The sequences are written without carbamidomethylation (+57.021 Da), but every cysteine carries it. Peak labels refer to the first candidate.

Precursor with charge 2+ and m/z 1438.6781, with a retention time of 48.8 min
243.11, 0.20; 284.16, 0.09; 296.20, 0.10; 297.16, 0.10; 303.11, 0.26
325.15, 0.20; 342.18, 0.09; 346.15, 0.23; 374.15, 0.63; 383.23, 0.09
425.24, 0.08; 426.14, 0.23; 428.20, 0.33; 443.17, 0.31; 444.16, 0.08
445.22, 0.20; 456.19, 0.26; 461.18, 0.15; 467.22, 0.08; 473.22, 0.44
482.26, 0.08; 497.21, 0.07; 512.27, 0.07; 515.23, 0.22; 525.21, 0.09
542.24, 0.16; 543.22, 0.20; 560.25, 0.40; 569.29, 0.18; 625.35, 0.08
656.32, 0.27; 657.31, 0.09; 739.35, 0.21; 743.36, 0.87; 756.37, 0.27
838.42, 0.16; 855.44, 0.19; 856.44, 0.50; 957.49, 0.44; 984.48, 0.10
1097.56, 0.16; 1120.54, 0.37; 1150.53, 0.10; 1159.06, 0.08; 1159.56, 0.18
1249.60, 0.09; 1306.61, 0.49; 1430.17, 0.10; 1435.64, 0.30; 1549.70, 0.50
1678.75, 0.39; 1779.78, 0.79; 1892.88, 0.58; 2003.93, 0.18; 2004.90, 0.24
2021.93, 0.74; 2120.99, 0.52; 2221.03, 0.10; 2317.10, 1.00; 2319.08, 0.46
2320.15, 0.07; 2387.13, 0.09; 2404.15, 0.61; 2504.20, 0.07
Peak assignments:
mz,ion
482.26,y4
569.29,y5
656.32,y6
743.36,y7
856.44,y8
957.49,y9
1120.54,y10
1249.60,y11
1306.61,y12
1435.64,y13
1549.70,y14
1678.75,y15
1779.78,y16
1892.88,y17
2021.93,y18
2120.99,y19
2317.10,y21
1159.06,y21++
2404.15,y22
303.11,b3
374.15,b4
473.22,b5
560.25,b6
657.31,b7
756.37,b8
855.44,b9
984.48,b10
1097.56,b11
2221.03,b21
2003.93,y18-H2O
2004.90,y18-NH3
1150.53,y21-NH3++
2387.13,y22-NH3
456.19,b5-NH3
542.24,b6-H2O
543.22,b6-NH3
739.35,b8-NH3
838.42,b9-NH3
346.15,a4
445.22,a5
1430.17,parent-NH3++
243.11,internal GNA
284.16,internal VSP
296.20,internal PVV
342.18,internal GNAV
383.23,internal VSPV
425.24,internal PVVE
1159.56,y21++ 13C
Assignment: MGNAVSPVVELTENEGEYTLSSSSTFK - 99%
Theoretical neutral mass: 2875.3433 Da; Precursor mass error: -0.6 ppm; Matched intensity: 85%; Bond coverage: 21 of 26; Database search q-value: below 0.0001; Taxon: Nezara viridula; Precursor neutral mass: 2875.342 Da

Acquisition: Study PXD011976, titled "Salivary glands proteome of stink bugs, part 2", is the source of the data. Species: Nezara viridula. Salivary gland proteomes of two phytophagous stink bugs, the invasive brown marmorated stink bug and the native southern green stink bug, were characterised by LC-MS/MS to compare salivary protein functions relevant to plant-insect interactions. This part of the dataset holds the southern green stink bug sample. The sample: material: salivary glands; sex and stage: mature female; extract: soluble protein extract, trypsin digest. Enzymatic digestion was performed using trypsin. Instrument of acquisition: Q Exactive Plus.